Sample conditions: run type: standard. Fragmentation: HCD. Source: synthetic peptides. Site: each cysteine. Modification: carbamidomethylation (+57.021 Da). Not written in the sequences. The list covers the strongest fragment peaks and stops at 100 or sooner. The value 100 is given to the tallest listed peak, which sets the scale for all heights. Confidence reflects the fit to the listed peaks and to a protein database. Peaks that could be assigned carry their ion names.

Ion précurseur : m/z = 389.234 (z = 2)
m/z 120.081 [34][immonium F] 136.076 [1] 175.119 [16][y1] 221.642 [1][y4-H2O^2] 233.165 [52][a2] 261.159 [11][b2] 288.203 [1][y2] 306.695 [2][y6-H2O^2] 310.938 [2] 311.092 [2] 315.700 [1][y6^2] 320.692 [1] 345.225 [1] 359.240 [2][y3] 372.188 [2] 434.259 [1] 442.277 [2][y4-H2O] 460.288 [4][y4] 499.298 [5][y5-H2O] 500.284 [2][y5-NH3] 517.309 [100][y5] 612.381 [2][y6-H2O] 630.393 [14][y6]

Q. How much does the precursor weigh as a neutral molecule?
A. 776.453 Da = 2 × (m/z − 1.00728).

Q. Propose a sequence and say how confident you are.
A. FLGTALR (99%)

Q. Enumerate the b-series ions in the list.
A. b2.

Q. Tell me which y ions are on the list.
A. y1, y2, y3, y4, y5 and y6.

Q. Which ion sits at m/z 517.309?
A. The ion y5 gives the peak at m/z 517.309; it corresponds to the last 5 residues (GTALR), charge 1+.

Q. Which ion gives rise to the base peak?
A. m/z 517.309: y5, the last 5 residues (GTALR), charge 1+.